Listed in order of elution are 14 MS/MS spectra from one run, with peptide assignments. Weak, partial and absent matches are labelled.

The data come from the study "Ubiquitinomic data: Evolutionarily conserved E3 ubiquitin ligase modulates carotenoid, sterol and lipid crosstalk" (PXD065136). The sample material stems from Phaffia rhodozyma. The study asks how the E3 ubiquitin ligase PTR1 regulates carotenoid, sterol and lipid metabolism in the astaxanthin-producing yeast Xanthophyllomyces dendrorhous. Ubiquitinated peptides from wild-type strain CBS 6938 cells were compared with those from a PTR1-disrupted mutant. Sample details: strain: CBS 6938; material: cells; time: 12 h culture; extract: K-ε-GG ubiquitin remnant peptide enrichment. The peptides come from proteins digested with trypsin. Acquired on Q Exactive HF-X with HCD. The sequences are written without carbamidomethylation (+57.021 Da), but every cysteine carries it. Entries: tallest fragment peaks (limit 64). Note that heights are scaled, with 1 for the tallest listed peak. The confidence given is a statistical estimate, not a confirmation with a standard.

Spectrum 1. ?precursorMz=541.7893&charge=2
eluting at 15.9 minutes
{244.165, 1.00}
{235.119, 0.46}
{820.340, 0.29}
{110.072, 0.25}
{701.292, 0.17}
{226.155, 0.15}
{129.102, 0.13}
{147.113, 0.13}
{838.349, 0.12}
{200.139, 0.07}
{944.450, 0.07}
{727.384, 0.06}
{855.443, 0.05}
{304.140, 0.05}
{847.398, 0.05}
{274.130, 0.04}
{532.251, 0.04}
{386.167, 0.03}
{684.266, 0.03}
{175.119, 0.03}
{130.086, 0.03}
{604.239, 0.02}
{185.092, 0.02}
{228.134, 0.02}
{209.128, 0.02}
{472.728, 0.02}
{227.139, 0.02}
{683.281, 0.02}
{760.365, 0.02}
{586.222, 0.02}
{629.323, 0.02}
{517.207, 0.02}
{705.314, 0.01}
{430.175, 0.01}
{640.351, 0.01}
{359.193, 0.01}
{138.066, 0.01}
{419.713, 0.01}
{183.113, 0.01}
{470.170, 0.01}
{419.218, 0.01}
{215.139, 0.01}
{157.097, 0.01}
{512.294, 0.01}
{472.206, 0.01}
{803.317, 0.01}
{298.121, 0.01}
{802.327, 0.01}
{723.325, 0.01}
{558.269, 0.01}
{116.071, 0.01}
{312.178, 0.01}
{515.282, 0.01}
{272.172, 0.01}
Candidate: NLQSQSLHR
Est. probability: 90%
Other candidates: none
Assigned peaks: 110.07 immonium H, 200.14 a2, 727.38 y6, 855.44 y7, 175.12 y1, 228.13 b2, 640.35 y5, 419.71 y7-NH3²⁺, 419.22 y7-H2O²⁺, 512.29 y4, 312.18 y2

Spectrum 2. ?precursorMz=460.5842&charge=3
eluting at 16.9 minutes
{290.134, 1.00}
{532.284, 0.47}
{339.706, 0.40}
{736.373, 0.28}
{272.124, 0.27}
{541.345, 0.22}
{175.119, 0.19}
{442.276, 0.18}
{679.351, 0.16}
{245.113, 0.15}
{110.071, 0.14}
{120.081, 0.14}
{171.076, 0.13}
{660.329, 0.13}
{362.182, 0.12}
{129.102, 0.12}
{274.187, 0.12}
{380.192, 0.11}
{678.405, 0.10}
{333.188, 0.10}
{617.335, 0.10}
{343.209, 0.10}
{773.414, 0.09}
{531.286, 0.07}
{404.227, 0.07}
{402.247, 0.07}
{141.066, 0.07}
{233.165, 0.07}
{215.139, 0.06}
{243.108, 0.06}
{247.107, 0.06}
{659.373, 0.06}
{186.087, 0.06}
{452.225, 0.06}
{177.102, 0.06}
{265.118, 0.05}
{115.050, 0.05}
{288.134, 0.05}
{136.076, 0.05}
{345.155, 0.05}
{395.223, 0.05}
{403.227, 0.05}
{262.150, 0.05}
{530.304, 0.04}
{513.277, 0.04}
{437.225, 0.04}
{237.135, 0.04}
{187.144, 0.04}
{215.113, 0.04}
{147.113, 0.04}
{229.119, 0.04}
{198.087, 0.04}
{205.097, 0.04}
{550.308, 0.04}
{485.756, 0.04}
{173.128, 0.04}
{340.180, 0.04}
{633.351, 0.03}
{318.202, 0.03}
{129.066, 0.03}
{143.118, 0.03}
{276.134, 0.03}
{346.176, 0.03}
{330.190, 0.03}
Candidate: K(+114.04)NHIIEQEVR
Est. probability: 90%
Other candidates: none
Assigned peaks: 175.12 y1, 110.07 immonium H, 660.33 y5, 274.19 y2, 773.41 y6, 531.29 y4, 403.23 y3, 513.28 y4-H2O
Probable second peptide in the scan: GGAGFAQASR [z=2] - 115.05 b2, 186.09 b3, 243.11 b4, 262.15 y2, 333.19 y3, 532.28 y5, 679.35 y6, 736.37 y7

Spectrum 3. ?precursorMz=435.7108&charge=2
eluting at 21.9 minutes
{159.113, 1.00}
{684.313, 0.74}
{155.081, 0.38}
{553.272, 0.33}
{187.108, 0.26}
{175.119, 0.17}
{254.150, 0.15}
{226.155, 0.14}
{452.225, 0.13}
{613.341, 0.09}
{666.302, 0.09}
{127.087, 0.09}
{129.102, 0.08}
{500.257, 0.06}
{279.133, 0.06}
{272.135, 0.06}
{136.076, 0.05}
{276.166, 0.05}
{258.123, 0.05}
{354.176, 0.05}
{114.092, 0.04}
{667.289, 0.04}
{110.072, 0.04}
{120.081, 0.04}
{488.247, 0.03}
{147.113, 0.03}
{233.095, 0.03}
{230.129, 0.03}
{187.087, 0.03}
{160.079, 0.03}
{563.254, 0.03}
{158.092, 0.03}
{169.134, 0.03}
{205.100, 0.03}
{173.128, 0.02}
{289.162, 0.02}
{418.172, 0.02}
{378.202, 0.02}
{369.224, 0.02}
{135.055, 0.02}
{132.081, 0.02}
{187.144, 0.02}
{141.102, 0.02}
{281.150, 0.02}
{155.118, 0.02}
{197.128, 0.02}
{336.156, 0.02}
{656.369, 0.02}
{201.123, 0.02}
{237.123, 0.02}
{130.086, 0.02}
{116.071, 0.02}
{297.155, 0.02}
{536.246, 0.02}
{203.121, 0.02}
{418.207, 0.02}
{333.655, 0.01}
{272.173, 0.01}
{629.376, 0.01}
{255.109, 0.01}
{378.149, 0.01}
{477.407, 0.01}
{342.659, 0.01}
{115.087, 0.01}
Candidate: SVMTYNR
Est. probability: 99%
Other candidates: none
Assigned peaks: 159.11 a2, 684.31 y5, 553.27 y4, 187.11 b2, 175.12 y1, 452.23 y3, 666.30 y5-H2O, 272.14 y2-NH3, 136.08 immonium Y, 667.29 y5-NH3, 233.10 int. MT, 158.09 y1-NH3, 205.10 int. MT-CO, 289.16 y2, 536.25 y4-NH3, 333.66 y5-H2O²⁺, 342.66 y5²⁺

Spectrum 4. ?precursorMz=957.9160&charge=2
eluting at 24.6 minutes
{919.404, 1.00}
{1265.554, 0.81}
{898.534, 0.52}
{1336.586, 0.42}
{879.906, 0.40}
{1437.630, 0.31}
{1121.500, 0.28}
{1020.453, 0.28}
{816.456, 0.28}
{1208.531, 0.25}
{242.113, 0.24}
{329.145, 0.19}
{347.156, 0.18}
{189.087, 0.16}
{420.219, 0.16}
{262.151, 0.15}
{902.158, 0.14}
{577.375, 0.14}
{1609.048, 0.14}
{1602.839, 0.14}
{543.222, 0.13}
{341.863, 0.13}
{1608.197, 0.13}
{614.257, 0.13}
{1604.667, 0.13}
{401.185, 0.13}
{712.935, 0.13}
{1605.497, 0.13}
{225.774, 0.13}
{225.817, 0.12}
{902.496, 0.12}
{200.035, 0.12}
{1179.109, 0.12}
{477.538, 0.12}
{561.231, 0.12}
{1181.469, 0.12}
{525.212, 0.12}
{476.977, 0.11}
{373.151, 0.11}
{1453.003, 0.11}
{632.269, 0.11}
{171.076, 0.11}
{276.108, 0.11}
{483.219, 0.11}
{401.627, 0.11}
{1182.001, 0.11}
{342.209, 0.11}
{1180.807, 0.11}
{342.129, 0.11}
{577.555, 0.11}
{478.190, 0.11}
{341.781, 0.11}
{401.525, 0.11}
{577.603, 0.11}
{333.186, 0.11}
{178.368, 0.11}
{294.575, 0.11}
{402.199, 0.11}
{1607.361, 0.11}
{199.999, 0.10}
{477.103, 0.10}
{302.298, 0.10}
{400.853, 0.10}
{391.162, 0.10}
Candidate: STASMTAGSTTPNCQSASR
Est. probability: 99%
Other candidates: none
Assigned peaks: 919.40 y8, 1265.55 y12, 1336.59 y13, 1437.63 y14, 1121.50 y10, 1020.45 y9, 1208.53 y11, 242.11 b3-H2O, 329.15 b4-H2O, 347.16 b4, 189.09 b2, 420.22 y4, 262.15 y2, 561.23 b6-H2O, 632.27 b7-H2O, 171.08 b2-H2O, 333.19 y3, 391.16 int. TASM

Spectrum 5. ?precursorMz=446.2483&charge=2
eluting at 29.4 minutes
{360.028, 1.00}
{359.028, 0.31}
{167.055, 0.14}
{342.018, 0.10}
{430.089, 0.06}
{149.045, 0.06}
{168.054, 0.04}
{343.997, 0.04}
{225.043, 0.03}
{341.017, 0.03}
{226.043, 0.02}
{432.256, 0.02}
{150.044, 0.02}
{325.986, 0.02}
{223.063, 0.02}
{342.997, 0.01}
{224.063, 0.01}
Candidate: TGTSLGLSR
Est. probability: 60%
Other candidates: none
Assigned peaks: 432.26 y4

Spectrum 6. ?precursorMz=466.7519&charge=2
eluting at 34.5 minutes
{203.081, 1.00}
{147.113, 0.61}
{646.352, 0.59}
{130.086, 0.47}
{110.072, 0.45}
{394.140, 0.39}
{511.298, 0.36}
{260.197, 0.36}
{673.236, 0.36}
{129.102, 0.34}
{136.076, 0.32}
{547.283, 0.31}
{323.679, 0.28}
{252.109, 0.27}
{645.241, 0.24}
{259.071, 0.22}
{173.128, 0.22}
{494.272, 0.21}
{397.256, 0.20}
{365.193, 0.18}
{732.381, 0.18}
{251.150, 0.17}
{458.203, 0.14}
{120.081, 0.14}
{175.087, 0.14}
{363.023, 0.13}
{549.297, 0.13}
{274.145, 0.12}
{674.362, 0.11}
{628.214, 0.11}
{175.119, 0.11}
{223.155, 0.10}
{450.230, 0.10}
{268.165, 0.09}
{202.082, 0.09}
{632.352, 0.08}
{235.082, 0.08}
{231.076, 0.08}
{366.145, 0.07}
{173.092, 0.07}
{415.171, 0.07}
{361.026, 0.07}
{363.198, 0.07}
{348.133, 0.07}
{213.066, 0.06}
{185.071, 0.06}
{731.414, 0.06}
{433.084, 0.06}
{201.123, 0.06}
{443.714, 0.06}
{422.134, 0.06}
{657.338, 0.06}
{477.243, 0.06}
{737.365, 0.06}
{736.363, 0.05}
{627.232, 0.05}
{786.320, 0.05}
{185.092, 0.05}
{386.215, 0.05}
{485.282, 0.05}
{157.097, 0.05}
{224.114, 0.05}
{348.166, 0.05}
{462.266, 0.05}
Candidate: SNVFVPNR
Est. probability: 90%
Other candidates: none
Assigned peaks: 547.28 b5, 120.08 immonium F, 175.12 y1, 202.08 b2, 632.35 y5, 731.41 y6, 386.22 y3, 485.28 y4

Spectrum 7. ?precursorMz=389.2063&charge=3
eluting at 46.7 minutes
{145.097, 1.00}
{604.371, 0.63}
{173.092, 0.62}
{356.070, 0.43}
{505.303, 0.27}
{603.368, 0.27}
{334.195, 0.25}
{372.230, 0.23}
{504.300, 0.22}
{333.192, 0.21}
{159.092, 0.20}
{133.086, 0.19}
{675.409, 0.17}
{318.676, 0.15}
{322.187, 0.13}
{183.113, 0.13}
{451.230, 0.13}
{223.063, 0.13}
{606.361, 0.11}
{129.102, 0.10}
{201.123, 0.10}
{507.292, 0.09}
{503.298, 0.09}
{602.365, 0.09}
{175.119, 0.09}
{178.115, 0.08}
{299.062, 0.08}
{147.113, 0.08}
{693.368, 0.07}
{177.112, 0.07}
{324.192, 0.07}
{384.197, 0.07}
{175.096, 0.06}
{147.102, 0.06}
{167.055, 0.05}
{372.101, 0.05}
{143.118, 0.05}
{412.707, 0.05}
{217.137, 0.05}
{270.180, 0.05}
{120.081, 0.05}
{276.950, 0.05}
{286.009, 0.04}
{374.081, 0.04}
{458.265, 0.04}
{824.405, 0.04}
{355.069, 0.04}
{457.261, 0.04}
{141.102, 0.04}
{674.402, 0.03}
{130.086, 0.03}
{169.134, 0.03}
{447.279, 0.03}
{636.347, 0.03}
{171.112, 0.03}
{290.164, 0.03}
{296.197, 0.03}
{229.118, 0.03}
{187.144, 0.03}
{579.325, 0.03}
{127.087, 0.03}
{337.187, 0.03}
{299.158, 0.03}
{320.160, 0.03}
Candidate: EVIMK(+114.04)EFR
Est. probability: 90%
Other candidates: none
Assigned peaks: 322.19 y2, 451.23 y3, 201.12 a2, 175.12 y1, 693.37 y4, 324.19 b3-H2O, 412.71 y5²⁺, 120.08 immonium F, 824.41 y5, 229.12 b2

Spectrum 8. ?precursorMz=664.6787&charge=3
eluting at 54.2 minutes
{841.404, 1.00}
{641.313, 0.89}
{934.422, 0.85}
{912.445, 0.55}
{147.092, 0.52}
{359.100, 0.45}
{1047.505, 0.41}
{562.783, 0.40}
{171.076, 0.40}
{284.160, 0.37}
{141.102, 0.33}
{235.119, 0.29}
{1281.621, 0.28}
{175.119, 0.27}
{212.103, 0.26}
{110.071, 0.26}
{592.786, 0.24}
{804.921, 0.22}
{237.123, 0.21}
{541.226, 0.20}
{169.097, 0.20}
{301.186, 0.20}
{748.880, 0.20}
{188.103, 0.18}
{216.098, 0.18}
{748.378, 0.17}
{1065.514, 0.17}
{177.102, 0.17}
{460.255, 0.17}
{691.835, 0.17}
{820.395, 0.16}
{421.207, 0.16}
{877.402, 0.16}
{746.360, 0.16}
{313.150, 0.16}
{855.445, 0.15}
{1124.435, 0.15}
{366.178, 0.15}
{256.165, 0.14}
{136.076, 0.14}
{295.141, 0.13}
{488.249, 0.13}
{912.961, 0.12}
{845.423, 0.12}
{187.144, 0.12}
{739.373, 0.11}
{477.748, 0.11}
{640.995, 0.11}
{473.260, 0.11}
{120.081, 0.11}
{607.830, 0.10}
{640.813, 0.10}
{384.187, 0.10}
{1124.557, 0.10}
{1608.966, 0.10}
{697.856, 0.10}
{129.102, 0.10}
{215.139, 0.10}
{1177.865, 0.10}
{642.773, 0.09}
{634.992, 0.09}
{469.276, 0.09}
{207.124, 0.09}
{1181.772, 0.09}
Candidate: APNTILTPHIGGSTEEAQR
Est. probability: 99%
Other candidates: none
Assigned peaks: 641.31 y12²⁺, 934.42 y9, 1047.51 y10, 141.10 a2, 1281.62 y12, 175.12 y1, 110.07 immonium H, 592.79 y11²⁺, 804.92 y15²⁺, 169.10 b2, 748.88 y14²⁺ 13C, 748.38 y14²⁺, 691.84 y13²⁺, 877.40 y8, 313.15 int. PNT, 855.45 y16²⁺, 366.18 b4-H2O, 295.14 int. PNT-H2O, 845.42 b17²⁺, 739.37 y14-H2O²⁺, 641.00 y18³⁺, 473.26 b9²⁺, 384.19 b4

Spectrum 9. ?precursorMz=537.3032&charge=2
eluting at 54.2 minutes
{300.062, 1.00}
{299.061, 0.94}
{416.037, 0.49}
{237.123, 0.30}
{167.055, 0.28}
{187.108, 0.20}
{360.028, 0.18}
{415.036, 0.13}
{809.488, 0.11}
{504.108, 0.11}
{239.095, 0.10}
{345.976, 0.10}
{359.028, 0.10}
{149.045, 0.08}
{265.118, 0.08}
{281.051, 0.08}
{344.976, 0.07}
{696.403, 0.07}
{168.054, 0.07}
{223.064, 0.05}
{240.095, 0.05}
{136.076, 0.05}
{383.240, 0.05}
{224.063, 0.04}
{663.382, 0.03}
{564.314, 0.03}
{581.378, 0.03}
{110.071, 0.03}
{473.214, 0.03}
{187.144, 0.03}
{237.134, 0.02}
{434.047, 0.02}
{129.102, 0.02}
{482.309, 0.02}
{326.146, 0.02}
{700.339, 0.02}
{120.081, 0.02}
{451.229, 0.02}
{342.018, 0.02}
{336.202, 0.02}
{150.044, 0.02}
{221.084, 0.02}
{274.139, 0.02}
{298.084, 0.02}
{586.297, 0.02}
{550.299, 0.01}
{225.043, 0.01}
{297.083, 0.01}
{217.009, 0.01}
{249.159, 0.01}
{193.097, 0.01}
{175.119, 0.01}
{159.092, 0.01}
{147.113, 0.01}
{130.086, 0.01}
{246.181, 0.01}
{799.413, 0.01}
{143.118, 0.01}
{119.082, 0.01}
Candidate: TYLDVVHVK
Est. probability: 90%
Other candidates: none
Assigned peaks: 237.12 a2, 809.49 y7, 265.12 b2, 696.40 y6, 136.08 immonium Y, 383.24 y3, 581.38 y5, 110.07 immonium H, 129.10 y1-H2O, 482.31 y4, 147.11 y1, 130.09 y1-NH3, 246.18 y2

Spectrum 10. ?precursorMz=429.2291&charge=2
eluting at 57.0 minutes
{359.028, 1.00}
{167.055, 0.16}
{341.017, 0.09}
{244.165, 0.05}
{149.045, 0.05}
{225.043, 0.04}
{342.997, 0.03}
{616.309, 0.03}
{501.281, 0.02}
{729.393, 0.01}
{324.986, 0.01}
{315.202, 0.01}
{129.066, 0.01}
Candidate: GALDWAPK
Est. probability: 90%
Other candidates: none
Assigned peaks: 244.17 y2, 616.31 y5, 501.28 y4, 729.39 y6, 315.20 y3, 129.07 b2

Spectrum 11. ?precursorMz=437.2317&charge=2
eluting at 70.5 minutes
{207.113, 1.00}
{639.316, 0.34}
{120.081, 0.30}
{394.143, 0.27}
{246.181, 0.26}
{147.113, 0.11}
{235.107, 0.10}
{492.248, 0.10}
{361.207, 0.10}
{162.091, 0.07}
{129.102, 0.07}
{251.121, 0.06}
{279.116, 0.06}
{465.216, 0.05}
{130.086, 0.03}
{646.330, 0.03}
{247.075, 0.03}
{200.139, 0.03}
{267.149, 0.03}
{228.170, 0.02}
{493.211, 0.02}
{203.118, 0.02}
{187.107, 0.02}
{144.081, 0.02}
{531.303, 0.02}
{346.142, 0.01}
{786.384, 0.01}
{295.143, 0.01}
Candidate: NLDWLGR
Est. probability: 90%
Other candidates: none
Assigned peaks: 646.33 y5, 200.14 a2, 531.30 y4

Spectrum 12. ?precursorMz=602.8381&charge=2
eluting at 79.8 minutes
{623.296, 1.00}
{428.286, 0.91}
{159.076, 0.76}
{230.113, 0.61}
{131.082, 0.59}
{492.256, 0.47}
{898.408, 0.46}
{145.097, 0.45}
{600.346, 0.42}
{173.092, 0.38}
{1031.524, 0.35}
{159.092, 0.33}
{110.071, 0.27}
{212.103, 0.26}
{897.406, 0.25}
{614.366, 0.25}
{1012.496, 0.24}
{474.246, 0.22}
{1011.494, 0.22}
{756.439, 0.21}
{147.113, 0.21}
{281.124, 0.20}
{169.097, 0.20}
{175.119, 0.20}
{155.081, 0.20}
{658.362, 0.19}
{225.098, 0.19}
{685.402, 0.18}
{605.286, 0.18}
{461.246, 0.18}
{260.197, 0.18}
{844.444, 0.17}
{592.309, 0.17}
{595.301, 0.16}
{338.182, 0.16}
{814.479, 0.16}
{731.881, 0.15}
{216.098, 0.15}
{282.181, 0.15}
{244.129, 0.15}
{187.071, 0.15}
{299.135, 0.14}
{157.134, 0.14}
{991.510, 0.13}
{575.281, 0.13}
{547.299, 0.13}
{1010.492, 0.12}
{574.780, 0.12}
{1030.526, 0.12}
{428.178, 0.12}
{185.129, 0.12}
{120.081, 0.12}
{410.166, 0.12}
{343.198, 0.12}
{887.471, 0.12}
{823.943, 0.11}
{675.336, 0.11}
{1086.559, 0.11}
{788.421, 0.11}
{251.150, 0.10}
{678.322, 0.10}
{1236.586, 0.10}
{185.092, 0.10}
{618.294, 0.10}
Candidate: TAAFTIPSLQR
Est. probability: 90%
Other candidates: none
Assigned peaks: 145.10 a2, 600.35 y5, 173.09 b2, 175.12 y1, 155.08 b2-H2O, 814.48 y7, 244.13 b3, 120.08 immonium F
Probable second peptide in the scan: HGPSLMPGGSEAAWPAIK [z=3] - 147.11 y1, 260.20 y2, 428.29 y4, 492.26 b5, 614.37 y5, 623.30 b6, 685.40 y6, 756.44 y7, 1086.56 y11

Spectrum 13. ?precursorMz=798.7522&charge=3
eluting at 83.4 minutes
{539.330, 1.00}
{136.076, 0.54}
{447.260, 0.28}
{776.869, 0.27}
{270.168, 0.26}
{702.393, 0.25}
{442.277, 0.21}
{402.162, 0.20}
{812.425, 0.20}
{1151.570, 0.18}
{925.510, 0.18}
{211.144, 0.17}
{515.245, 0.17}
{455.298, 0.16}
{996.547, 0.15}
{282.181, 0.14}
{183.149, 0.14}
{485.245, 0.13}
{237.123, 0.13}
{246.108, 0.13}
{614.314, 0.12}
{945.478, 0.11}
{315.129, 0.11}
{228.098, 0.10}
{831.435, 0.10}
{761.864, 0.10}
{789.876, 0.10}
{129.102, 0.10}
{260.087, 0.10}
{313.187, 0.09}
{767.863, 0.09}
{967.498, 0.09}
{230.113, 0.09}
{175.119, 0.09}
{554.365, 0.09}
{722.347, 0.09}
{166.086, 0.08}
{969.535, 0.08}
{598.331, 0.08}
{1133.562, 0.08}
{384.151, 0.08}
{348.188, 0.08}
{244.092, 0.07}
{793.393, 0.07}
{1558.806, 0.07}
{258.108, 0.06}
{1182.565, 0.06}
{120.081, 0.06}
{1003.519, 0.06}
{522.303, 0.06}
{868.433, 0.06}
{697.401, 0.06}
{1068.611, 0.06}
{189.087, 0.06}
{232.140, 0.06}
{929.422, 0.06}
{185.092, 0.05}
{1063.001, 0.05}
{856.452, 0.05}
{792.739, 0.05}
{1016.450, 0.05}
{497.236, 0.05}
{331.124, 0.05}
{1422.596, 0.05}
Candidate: TSPFNHALVTTTQAIDVIHGGSK
Est. probability: 90%
Other candidates: none
Assigned peaks: 812.43 y8, 925.51 y9, 996.55 y10, 485.25 y5, 129.10 y1-H2O, 967.50 b9, 166.09 y4-NH3²⁺, 598.33 y6, 348.19 y4, 120.08 immonium F, 868.43 b8, 697.40 y7, 189.09 b2

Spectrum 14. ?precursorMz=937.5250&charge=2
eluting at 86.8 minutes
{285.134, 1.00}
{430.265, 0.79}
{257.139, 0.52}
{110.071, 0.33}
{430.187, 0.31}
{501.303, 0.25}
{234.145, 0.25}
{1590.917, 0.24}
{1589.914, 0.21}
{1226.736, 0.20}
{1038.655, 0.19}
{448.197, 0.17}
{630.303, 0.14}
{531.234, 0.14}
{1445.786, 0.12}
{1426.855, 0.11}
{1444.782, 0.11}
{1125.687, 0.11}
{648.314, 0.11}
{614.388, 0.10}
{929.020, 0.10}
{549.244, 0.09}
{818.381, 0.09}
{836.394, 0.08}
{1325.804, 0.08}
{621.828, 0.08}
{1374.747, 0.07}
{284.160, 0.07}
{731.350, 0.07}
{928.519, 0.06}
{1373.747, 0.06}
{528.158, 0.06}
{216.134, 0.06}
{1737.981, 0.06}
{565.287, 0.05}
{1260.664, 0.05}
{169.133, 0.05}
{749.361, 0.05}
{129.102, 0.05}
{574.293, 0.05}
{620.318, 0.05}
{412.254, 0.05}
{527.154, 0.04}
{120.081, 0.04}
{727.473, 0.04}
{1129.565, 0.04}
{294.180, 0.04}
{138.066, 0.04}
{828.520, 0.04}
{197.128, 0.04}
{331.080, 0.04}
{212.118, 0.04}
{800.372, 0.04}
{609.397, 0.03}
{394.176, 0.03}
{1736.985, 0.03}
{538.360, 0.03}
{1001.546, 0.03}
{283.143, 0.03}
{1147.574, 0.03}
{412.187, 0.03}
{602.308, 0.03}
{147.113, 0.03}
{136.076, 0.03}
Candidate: HFYTVTSPLTLLAPVSK
Est. probability: 99%
Other candidates: none
Assigned peaks: 285.13 b2, 430.27 y4, 257.14 a2, 110.07 immonium H, 430.19 b3-H2O, 501.30 y5, 234.15 y2, 1590.92 y15 13C, 1589.91 y15, 1226.74 y12, 1038.66 y10, 448.20 b3, 630.30 b5-H2O, 531.23 b4-H2O, 1445.79 b13 13C, 1426.86 y14, 1444.78 b13, 1125.69 y11, 648.31 b5, 614.39 y6, 929.02 prec-H2O²⁺ 13C, 549.24 b4, 818.38 b7-H2O, 836.39 b7, 1325.80 y13, 621.83 b11-H2O²⁺, 1374.75 b12 13C, 284.16 int. PVS, 731.35 b6-H2O, 928.52 prec-H2O²⁺, 1373.75 b12, 216.13 y2-H2O, 1737.98 y16 13C, 565.29 b10-H2O²⁺, 1260.66 b11, 169.13 int. PV-CO, 749.36 b6, 129.10 y1-H2O, 574.29 b10²⁺, 620.32 a5, 412.25 y4-H2O, 120.08 immonium F, 727.47 y7, 1129.57 b10-H2O, 828.52 y8, 197.13 int. PV, 609.40 int. PLTLLA, 394.18 int. FYT-H2O, 1736.99 y16, 538.36 int. PLTLL, 1147.57 b10, 412.19 int. FYT, 147.11 y1, 136.08 immonium Y